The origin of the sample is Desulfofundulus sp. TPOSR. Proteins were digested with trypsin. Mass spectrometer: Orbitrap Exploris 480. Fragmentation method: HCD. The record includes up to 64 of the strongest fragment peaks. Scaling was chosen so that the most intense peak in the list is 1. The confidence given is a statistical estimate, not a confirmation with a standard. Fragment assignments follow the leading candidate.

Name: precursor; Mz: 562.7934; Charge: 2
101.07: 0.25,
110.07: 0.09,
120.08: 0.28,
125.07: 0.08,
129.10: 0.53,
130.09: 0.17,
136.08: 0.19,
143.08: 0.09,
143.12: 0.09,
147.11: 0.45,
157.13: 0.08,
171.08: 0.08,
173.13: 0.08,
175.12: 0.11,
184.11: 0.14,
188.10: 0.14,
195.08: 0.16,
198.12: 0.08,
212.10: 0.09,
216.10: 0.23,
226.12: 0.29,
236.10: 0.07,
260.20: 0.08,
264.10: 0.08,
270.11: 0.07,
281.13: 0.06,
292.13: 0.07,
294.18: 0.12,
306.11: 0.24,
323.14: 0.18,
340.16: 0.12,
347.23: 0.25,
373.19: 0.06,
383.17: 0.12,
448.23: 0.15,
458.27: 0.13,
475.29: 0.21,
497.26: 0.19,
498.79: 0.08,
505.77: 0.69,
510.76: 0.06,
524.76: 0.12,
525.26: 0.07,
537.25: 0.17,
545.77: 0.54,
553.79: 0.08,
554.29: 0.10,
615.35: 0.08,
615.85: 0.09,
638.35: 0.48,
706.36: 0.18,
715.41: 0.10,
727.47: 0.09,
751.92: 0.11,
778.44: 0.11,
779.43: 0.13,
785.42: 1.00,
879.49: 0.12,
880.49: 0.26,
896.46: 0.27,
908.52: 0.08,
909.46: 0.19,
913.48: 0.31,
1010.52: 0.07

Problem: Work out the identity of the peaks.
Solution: y1 +K = 147.11; y2 +L = 260.20; y3 +S = 347.23; y4 +Q = 475.29; y5 +Y = 638.35; y6 +F = 785.42; y7 +Q = 913.48; y8^2 +P = 505.77; b2 +NP = 212.10; b3 +Q = 340.16; y1-H2O = 129.10; y1-NH3 = 130.09; y4-NH3 = 458.27; y7-NH3 = 896.46; y8-NH3^2 = 497.26; b2-NH3 = 195.08; b3-NH3 = 323.14; a2 = 184.11; parent-H2O^2 = 553.79; internal QS-CO = 188.10; internal PQ-CO = 198.12; internal QS = 216.10; internal PQ = 226.12; internal YQ = 292.13; internal PQF = 373.19; Q immonium = 101.07; F immonium = 120.08; Y immonium = 136.08; parent-H2O^2 13C = 554.29

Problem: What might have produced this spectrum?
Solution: NPQFYQSLK - confident, 99%

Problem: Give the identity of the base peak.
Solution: m/z 785.42, ion y6, the last 6 residues (FYQSLK), charge 1+.

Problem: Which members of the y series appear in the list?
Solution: y1, y2, y3, y4, y5, y6, y7 and y8.

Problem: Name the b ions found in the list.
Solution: b2 and b3.